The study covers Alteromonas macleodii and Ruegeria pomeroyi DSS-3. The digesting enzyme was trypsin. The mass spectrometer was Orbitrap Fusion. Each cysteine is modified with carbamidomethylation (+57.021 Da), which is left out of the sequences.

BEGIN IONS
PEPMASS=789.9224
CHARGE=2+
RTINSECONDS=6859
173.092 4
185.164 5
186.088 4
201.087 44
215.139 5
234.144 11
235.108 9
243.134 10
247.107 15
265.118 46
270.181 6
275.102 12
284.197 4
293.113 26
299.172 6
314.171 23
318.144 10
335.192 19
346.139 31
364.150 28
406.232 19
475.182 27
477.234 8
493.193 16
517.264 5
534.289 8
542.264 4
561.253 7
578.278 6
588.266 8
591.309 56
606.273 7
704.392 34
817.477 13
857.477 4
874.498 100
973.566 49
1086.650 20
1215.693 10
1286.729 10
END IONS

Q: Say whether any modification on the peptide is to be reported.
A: The answer is no.

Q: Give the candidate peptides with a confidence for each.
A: EYAELVGLIGQATSK
Confidence in the match: high

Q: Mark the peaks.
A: 874.498 is y9+, 591.309 is y6+, 973.566 is y10+, 265.118 is a2+, 201.087 is int. AE, 704.392 is y7+, 346.139 is b3-H2O+, 364.150 is b3+, 475.182 is b4-H2O+, 293.113 is b2+, 314.171 is int. AEL, 1086.650 is y11+, 406.232 is y4+, 335.192 is y3+, 493.193 is b4+, 817.477 is y8+, 275.102 is b2-H2O+, 234.144 is y2+, 243.134 is int. EL, 1215.693 is y12+, 1286.729 is y13+, 235.108 is int. YA, 588.266 is b5-H2O+, 477.234 is int. YAEL, 534.289 is y5+, 606.273 is b5+, 578.278 is a5+, 299.172 is int. IGQ, 270.181 is int. LVG, 215.139 is int. EL-CO, 517.264 is y5-NH3+, 173.092 is int. AT, 186.088 is int. GQ, 857.477 is y9-NH3+, 284.197 is int. GLI

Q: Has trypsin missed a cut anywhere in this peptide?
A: No site was missed.

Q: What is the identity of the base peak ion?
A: The m/z 874.498 peak is y9+, meaning the last 9 residues (GLIGQATSK), charge 1+.

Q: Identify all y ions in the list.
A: y2, y3, y4, y5, y6, y7, y8, y9, y10, y11, y12 and y13.

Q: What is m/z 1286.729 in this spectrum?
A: m/z 1286.729 = y13+; the last 13 residues (AELVGLIGQATSK), charge 1+.